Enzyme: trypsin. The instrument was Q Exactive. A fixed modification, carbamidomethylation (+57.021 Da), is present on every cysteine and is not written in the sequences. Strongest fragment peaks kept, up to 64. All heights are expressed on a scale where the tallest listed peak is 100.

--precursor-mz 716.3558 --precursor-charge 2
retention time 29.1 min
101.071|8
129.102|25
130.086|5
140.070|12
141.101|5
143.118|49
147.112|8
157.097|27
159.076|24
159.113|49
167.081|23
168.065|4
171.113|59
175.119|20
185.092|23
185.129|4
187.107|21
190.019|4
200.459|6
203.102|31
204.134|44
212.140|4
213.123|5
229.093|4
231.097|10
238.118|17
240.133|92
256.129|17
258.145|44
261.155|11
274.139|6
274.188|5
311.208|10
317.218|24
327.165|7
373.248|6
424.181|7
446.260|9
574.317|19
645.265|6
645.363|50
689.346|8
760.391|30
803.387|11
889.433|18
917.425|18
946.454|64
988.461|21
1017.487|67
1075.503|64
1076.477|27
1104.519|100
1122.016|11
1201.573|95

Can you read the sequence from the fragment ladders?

With m/z 716.3558 and charge 2+, the precursor has a neutral mass of 1430.697 Da.

y ions in order from the C-terminus, measured from water plus a proton (19.018):
y1 147.112: +128.094 = K
y2 204.134: +57.022 = G
y3 317.218: +113.084 = L/I
y4 446.260: +129.042 = E
y5 574.317: +128.057 = Q
y6 689.346: +115.029 = D
y7 803.387: +114.041 = N
y8 917.425: +114.038 = N
y9 988.461: +71.036 = A
y10 1075.503: +87.042 = S
Remaining mass between the last y ion and MH+: 356.20 = residues not identified by this step

b ions read from the N-terminal end; the starting point is a proton (1.007):
b2 171.113: +170.106 = a mass that would fit A + V, or G + L/I
b3 258.145: +87.032 = S

Between the cleavages of b 258.145 and y 1075.503, by the precursor mass: 99.06 = V

Result: <gap 170.106>SVSANNDQELGK, incomplete where a mass is shown. L stands for leucine or isoleucine, which have the same mass.

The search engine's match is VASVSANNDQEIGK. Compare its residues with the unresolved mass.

The gap of 170.106 is VA, calculated 170.106.
The peptide's calculated mass is 1430.700 Da.

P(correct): 99%
Annotated peaks: 240.133 = b3-H2O, 1075.503 = y10, 171.113 = b2, 143.118 = a2, 204.134 = y2, 258.145 = b3, 129.102 = y1-H2O, 317.218 = y3, 988.461 = y9, 187.107 = y2-NH3, 574.317 = y5, 917.425 = y8, 256.129 = int(SVS-H2O), 803.387 = y7, 446.260 = y4, 101.071 = Imm-Q, 147.112 = y1, 689.346 = y6, 274.139 = int(SVS), 130.086 = y1-NH3